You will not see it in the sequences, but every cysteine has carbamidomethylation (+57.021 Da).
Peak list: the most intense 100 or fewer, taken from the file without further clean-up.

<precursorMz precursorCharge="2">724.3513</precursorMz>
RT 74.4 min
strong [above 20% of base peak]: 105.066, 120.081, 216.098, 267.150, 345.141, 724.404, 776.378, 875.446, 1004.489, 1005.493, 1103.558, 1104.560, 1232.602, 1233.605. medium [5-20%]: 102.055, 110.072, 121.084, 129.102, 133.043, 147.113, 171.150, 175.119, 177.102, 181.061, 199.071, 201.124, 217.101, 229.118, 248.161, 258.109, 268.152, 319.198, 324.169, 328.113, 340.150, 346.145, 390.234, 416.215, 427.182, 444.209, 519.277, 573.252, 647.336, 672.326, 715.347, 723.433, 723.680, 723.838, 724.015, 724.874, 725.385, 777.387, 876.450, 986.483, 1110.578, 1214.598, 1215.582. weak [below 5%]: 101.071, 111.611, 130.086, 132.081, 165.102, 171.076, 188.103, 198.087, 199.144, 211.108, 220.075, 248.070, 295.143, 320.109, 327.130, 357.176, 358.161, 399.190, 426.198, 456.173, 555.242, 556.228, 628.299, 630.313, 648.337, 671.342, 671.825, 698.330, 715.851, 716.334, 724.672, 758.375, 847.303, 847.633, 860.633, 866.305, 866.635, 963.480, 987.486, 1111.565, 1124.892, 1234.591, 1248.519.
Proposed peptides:
1. SQEVEVEQEAATK: 0.99
Mods: none; Calculated mass: 1446.6838 Da; Mass error: +2.9 ppm; Share of listed intensity explained: 64%; Backbone bonds with an ion: 11 of 12; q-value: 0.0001; Observed mass: 1446.688 Da
Assignments: 101.071 -> Imm-Q; 102.055 -> Imm-E; 129.102 -> y1-H2O; 130.086 -> y1-NH3; 147.113 -> y1; 188.103 -> a2; 198.087 -> b2-H2O; 199.071 -> b2-NH3; 201.124 -> int(EV-CO); 211.108 -> int(EV-H2O); 216.098 -> b2; 217.101 -> b2 isotope; 229.118 -> int(EV); 248.161 -> y2; 258.109 -> int(QE); 319.198 -> y3; 324.169 -> y6++; 327.130 -> b3-H2O; 328.113 -> b3-NH3; 340.150 -> int(EVE-H2O); 345.141 -> b3; 346.145 -> b3 isotope; 357.176 -> int(QEV); 358.161 -> int(EVE); 390.234 -> y4; 416.215 -> a4; 426.198 -> b4-H2O; 427.182 -> b4-NH3; 444.209 -> b4; 519.277 -> y5; 555.242 -> b5-H2O; 556.228 -> b5-NH3; 573.252 -> b5; 630.313 -> y6-NH3; 647.336 -> y6; 648.337 -> y6 isotope; 671.825 -> y12-H2O++; 672.326 -> b6; 715.347 -> prec-H2O++; 715.851 -> prec-H2O++ isotope; 758.375 -> y7-H2O; 776.378 -> y7; 777.387 -> y7 isotope; 875.446 -> y8; 876.450 -> y8 isotope; 986.483 -> y9-H2O; 987.486 -> y9-H2O isotope; 1004.489 -> y9; 1005.493 -> y9 isotope; 1103.558 -> y10; 1104.560 -> y10 isotope; 1214.598 -> y11-H2O; 1215.582 -> y11-NH3; 1232.602 -> y11; 1233.605 -> y11 isotope

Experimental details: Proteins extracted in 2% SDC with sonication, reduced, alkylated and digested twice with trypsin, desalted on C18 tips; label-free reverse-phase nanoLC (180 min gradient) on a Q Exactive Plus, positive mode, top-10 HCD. The peptides come from proteins digested with trypsin. Precursor fragmentation: HCD.